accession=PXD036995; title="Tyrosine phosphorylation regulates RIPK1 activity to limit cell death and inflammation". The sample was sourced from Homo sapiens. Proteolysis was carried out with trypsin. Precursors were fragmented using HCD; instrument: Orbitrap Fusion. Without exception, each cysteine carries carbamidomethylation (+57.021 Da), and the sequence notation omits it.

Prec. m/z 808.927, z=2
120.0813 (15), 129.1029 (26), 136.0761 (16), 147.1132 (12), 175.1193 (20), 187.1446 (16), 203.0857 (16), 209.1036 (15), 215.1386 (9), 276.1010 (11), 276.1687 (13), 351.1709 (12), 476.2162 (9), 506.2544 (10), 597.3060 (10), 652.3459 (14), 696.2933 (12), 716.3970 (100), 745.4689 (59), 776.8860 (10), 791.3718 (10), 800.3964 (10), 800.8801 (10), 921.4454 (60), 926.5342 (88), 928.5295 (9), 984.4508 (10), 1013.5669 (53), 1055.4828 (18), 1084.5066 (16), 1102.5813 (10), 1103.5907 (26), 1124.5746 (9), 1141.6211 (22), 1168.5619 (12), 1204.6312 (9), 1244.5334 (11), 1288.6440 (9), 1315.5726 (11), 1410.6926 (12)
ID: LSQM[Oxidation]QSPIPLTETR
Estimated probability: 0.99
Modifications: oxidation on M4; Calculated mass: 1615.8240 Da; Matched intensity: 45%; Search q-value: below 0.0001; Protein's organism: Homo sapiens; Measured neutral mass: 1615.839 Da
Identified fragments: y(1) (175.1193) | y(2) (276.1687) | y(4) (506.2544) | y(6) (716.3970) | y(8) (926.5342) | y(9) (1013.5669) | y(10) (1141.6211) | y(11) (1288.6440) | b(4) (476.2162) | p-NH3(2+) (800.3964) | LT-CO internal (187.1446) | LT internal (215.1386) | QM[Oxidation] internal (276.1010)